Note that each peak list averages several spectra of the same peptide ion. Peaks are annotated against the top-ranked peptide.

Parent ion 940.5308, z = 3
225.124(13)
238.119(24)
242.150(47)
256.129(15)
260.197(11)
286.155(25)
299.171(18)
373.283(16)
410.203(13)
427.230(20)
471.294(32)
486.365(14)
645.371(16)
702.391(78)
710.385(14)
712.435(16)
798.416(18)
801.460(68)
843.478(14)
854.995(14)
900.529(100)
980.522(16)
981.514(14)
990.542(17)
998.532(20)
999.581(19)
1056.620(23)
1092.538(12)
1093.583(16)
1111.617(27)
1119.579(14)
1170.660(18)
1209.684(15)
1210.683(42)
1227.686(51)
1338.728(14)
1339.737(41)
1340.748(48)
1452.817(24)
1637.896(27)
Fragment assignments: 645.371: y(6) | 702.391: y(7) +G | 801.460: y(8) +V | 900.529: y(9) +V | 1056.620: y(11) +GV | 1170.660: y(12) +N | 1227.686: y(13) +G | 854.995: y(18)^2 | 286.155: b(2) +VW | 798.416: b(7) | 998.532: b(9) +TV | 1111.617: b(10) +L | 980.522: b(9)-18 | 981.514: b(9)-17 | 238.119: int. PGT-18 | 256.129: int. PGT
Assignment: VWLGENVTVLPGTIIGNGVVVGANSVVR
Estimated confidence: very likely, 90%
Other candidates: none
Calculated mass: 2818.5705 Da | Bond coverage: 11 of 27 | Source protein: Putative lipopolysaccharide biosynthesis O-acetyl transferase WbbJ (wbbJ, P37750) | Residues: 139-166 | Organism: Escherichia coli | Stretches of unproven order: V1-W2, L3-V7, T8-V9, P11-I15, G18-V19, A23-R28

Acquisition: The sample was sourced from Escherichia coli. Which fragmentation method? HCD.